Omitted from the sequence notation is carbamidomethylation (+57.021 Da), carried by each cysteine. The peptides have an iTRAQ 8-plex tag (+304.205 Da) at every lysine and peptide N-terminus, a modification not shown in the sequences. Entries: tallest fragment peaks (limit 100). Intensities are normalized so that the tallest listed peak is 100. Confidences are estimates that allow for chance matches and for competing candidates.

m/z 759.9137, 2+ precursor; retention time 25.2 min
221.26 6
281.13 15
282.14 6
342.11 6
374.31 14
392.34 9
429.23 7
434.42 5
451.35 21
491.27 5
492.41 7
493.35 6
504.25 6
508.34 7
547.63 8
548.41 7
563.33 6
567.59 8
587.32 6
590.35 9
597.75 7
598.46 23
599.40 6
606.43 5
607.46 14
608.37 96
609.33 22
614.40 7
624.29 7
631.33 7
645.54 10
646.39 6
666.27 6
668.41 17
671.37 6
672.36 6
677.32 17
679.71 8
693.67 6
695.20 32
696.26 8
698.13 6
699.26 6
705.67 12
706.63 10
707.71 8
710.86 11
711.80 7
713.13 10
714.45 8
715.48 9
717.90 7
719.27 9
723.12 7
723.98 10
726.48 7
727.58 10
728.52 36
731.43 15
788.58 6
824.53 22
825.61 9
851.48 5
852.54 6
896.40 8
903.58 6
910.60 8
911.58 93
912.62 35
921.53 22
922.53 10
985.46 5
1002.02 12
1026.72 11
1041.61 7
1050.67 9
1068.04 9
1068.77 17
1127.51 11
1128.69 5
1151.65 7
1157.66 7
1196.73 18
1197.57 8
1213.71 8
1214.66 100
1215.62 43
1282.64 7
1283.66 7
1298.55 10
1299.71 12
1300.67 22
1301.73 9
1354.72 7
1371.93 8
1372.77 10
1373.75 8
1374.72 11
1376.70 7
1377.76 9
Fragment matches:
m/z 392.34: b(1)+
m/z 434.42: y(1)-NH3+
m/z 451.35: y(1)+
m/z 493.35: b(2)+
m/z 590.35: b(3)-H2O+
m/z 598.46: y(2)+
m/z 599.40: y(2)+ M+1
m/z 608.37: b(3)+
m/z 609.33: b(3)+ M+1
m/z 677.32: b(4)-H2O+
m/z 727.58: y(3)+
m/z 824.53: y(4)+
m/z 825.61: y(4)+ M+1
m/z 903.58: b(6)-H2O+
m/z 911.58: y(5)+
m/z 912.62: y(5)+ M+1
m/z 921.53: b(6)+
m/z 922.53: b(6)+ M+1
m/z 1026.72: y(6)+
m/z 1127.51: y(7)+
m/z 1128.69: y(7)+ M+1
Potential peptides:
- STDSPEFK 0.99
PTMs: only the fixed ones
Chemical formula: C53[13C]14H107N15[15N]2O22
Calculated monoisotopic mass: 1517.8187 Da
Intensity explained: 35%
Cleavages seen: 7 of 7
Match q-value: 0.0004
Protein match: Coiled-coil and C2 domain-containing protein 1A (Cc2d1a, Q66HA5)
Location: 695-702
Stretches of unproven order: none

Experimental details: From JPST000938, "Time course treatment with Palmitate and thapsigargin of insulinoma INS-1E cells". The origin of the sample is Rattus rattus. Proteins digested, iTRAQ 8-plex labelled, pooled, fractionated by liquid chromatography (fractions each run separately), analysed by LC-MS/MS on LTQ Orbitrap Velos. Enzymatic digestion was performed using trypsin. The instrument was LTQ Orbitrap Velos, and the fragmentation method was CID. The fragment scans are low resolution (about ±0.5 m/z).